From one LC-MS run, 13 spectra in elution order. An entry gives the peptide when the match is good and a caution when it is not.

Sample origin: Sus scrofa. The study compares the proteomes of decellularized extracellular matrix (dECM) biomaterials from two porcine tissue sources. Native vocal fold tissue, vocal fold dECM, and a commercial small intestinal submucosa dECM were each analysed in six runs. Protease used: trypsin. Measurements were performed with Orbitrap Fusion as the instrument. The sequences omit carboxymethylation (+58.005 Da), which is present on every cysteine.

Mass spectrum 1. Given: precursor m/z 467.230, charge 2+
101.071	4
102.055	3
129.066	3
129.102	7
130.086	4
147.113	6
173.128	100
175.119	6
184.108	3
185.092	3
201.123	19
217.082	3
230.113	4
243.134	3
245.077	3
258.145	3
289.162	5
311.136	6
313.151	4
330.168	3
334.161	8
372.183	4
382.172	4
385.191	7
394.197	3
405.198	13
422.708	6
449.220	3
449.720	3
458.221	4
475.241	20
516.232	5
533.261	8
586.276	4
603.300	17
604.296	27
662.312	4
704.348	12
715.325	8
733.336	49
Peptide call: AGTTQWNR - 99%
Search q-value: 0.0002
What each peak is:
101.071 a2+
129.066 b2+
175.119 y1+
230.113 b3+
289.162 y2+
313.151 b4-H2O+
394.197 y6-H2O++
422.708 y7-H2O++
458.221 parent-H2O++
475.241 y3+
586.276 y4-NH3+
603.300 y4+
704.348 y5+

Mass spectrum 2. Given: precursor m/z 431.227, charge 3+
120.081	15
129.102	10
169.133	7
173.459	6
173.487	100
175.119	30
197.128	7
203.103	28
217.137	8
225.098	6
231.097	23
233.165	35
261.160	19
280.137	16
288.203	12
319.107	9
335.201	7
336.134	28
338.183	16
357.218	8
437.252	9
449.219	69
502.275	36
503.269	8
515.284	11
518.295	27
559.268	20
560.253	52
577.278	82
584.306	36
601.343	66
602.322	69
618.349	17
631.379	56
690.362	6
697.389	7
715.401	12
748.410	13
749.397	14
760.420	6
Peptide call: KEVTGSIQLCR - 99%
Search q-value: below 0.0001
What each peak is:
175.119 y1+
319.107 y2-NH3+
336.134 y2+
357.218 b3+
449.219 y3+
515.284 b5+
559.268 y4-H2O+
560.253 y4-NH3+
577.278 y4+
584.306 b6-H2O+
602.322 b6+
690.362 y5+
697.389 b7-H2O+
715.401 b7+

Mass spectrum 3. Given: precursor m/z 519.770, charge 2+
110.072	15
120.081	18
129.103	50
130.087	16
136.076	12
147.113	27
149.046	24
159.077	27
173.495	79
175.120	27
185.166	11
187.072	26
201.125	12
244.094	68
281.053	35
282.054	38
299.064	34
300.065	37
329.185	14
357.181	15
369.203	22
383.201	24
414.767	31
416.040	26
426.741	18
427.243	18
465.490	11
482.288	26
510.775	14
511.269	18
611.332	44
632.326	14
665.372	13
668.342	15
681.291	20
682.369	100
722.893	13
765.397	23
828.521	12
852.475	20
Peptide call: DAGLAELGHR - 99%
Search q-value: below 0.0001
What each peak is:
110.072 imm. H
159.077 a2+
175.120 y1+
187.072 b2+
244.094 b3+
329.185 a4+
357.181 b4+
369.203 y3+
426.741 y8++
427.243 y8++ iso1
482.288 y4+
510.775 parent-H2O++
611.332 y5+
682.369 y6+
852.475 y8+

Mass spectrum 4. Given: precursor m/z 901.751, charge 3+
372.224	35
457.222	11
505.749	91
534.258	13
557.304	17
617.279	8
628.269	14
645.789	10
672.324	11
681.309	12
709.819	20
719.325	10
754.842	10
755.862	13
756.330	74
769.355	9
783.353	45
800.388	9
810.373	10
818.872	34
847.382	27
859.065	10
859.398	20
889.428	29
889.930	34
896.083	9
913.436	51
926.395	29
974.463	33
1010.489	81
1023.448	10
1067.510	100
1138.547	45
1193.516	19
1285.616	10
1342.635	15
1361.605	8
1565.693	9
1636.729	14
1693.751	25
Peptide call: DVMVGLMYPPPSYDAHELWHAM[Oxidation]K - 55%
What each peak is:
534.258 y8++
896.083 parent-NH3+++
1067.510 y8+
1138.547 y9+
1285.616 y22-H2O++
1565.693 b14+
1636.729 b15+

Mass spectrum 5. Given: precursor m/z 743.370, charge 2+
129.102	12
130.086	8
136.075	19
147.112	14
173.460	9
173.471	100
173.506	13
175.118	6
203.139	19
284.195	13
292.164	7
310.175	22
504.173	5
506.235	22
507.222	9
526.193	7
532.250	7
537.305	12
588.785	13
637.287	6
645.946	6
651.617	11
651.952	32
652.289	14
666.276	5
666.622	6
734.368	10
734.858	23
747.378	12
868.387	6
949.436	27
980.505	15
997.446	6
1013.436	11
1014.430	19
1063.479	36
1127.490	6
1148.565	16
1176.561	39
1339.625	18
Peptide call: RAYDLQSDNLYK - 99%
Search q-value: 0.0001
What each peak is:
129.102 y1-H2O+
130.086 y1-NH3+
136.075 imm. Y
147.112 y1+
292.164 y2-H2O+
310.175 y2+
506.235 b4+
537.305 y4+
588.785 b10++
734.368 parent-H2O++
734.858 parent-NH3++
747.378 b6+
949.436 b8+
980.505 y8+
1063.479 b9+
1148.565 a10+
1176.561 b10+
1339.625 b11+

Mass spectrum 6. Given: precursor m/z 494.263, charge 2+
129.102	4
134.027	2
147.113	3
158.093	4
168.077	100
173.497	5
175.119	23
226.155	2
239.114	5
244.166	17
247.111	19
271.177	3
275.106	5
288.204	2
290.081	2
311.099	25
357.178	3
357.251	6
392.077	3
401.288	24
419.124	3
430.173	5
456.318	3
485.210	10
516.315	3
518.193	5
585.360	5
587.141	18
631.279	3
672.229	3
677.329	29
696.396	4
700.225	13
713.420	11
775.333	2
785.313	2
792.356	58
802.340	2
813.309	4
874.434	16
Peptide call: ICQEVLPK - 99%
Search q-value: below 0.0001
What each peak is:
129.102 y1-H2O+
147.113 y1+
226.155 y2-H2O+
244.166 y2+
247.111 a2+
275.106 b2+
357.178 QEV internal
357.251 y3+
419.124 CQE internal
456.318 y4+
518.193 CQEV internal
585.360 y5+
631.279 b5+
696.396 y6-NH3+
713.420 y6+
874.434 y7+

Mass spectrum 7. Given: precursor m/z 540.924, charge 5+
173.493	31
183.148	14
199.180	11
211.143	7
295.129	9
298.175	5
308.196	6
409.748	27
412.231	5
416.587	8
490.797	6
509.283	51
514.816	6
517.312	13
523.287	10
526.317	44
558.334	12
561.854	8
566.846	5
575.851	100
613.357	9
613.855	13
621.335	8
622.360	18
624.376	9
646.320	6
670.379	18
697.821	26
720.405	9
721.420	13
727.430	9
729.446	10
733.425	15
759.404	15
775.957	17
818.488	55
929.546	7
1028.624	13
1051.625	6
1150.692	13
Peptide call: SKRPIPISTAVPPIQSPLPVIPHQK - 90%
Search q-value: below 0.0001
What each peak is:
183.148 PI-CO internal
211.143 PI internal
298.175 PIS internal
308.196 PIP internal
409.748 y7++
412.231 y3+
416.587 b12+++
490.797 b9++
509.283 y4+
514.816 y9++
517.312 b10-H2O++
523.287 PPIQS internal
526.317 b10++
558.334 y10++
566.846 b11-H2O++
575.851 b11++
613.357 y11-H2O++
613.855 y11-H2O++ iso1
624.376 b12++
727.430 y13++
729.446 b14++
775.957 y14++
818.488 y7+
1028.624 y9+
1051.625 b10+
1150.692 b11+

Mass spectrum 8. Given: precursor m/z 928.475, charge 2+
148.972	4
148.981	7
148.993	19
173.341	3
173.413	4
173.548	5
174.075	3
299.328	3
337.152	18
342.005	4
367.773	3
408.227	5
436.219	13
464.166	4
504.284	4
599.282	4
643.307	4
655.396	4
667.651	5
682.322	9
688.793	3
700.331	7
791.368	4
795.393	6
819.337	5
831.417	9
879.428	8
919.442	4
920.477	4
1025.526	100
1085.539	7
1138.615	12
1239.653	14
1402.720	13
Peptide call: EPQVYTLPPPTEELSR - 90%
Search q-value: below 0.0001
What each peak is:
337.152 b3-H2O+
436.219 b4-H2O+
504.284 y4+
599.282 b5-H2O+
700.331 b6-H2O+
831.417 b7+
1025.526 b9+
1138.615 y10+
1239.653 y11+
1402.720 y12+

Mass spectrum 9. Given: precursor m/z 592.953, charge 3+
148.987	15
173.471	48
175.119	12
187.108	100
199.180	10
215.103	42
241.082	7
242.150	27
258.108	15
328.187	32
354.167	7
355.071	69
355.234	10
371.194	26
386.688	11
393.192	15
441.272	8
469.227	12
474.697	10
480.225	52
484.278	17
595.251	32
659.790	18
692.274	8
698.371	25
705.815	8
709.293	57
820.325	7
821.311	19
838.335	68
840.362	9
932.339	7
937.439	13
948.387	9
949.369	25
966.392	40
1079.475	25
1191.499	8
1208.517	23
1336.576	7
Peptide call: DVILQELQENDSSMR - 99%
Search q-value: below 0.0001
Protein: Cytochrome b-c1 complex subunit 1, mitochondrial (UQCRC1, A0A4X1T0P2)
What each peak is:
175.119 y1+
187.108 a2+
215.103 b2+
242.150 LQ internal
258.108 QE internal
328.187 b3+
355.234 ILQ internal
371.194 LQE internal
393.192 y3+
441.272 b4+
474.697 y8-H2O++
480.225 y4+
484.278 ILQE internal
595.251 y5+
659.790 y11-H2O++
692.274 y6-NH3+
698.371 b6+
709.293 y6+
820.325 y7-H2O+
821.311 y7-NH3+
838.335 y7+
948.387 y8-H2O+
949.369 y8-NH3+
966.392 y8+
1079.475 y9+
1191.499 y10-NH3+
1208.517 y10+
1336.576 y11+

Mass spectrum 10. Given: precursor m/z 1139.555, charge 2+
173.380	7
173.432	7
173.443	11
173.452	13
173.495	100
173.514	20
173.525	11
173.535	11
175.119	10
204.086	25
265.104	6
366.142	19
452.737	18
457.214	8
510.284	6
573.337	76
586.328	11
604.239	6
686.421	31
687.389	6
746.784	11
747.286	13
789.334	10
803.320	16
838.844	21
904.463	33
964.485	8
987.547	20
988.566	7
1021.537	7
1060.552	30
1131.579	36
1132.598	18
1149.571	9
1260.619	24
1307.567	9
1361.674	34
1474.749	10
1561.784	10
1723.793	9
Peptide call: LSLQNCSLTEAGCGVLPSTLR - 90%
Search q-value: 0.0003
What each peak is:
175.119 y1+
573.337 y5+
686.421 y6+
1060.552 y10+
1131.579 y11+
1260.619 y12+
1361.674 y13+
1474.749 y14+
1561.784 y15+

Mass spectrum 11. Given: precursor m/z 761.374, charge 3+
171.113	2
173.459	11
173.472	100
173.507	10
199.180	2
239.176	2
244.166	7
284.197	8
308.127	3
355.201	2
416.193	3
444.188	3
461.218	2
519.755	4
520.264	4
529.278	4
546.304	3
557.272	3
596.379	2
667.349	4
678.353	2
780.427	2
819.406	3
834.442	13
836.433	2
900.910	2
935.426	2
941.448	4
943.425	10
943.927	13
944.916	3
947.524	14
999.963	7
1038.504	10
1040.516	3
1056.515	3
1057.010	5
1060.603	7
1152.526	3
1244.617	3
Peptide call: GLLLSCIEDKNPCIFFEPK - 99%
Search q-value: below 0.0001
What each peak is:
171.113 b2+
244.166 y2+
284.197 b3+
355.201 y3-H2O+
519.755 y8++
557.272 b10-NH3++
667.349 y5+
780.427 y6+
819.406 y13++
941.448 y7+
943.425 y15++
943.927 y15++ iso1
999.963 y16++
1038.504 y8+
1056.515 y17++
1057.010 y17++ iso1
1152.526 y9+
1244.617 b11+
Looks chimeric with: FGANAILGVSLAVCK (2+), giving y2+ 308.127, b5+ 461.218, y6+ 678.353, y8+ 834.442, y9+ 947.524, y10+ 1060.603

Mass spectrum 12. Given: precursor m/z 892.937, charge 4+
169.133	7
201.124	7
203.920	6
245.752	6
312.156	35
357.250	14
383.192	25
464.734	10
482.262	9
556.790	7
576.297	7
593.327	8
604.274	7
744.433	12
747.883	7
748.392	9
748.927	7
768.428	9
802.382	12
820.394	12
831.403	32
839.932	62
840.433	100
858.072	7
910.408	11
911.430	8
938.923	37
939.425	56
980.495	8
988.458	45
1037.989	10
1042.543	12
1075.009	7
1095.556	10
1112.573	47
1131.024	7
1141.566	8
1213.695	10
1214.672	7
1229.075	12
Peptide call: NPPFFDIPLAPVDAVVGESADFECHVTGTQPIK - 90%
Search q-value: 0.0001
What each peak is:
312.156 PVD internal
357.250 y3+
383.192 APVD internal
482.262 y9-NH3++
593.327 PLAPVD internal
604.274 PPFFD internal
744.433 y7+
802.382 y14++
831.403 b7+
910.408 y16++
911.430 b8-NH3+
938.923 y17++
939.425 y17++ iso1
988.458 y18++
1037.989 y19++
1095.556 b10-NH3+
1112.573 b10+
1131.024 y21++
1141.566 y10+
1229.075 y23++

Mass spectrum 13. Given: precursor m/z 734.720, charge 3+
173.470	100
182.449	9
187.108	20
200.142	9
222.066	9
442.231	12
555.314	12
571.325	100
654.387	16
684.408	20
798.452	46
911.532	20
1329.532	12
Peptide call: DVLNLVYLCEALNLPEVAR - 90%
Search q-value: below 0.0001
What each peak is:
187.108 a2+
442.231 b4+
555.314 b5+
571.325 y5+
654.387 b6+
684.408 y6+
798.452 y7+
911.532 y8+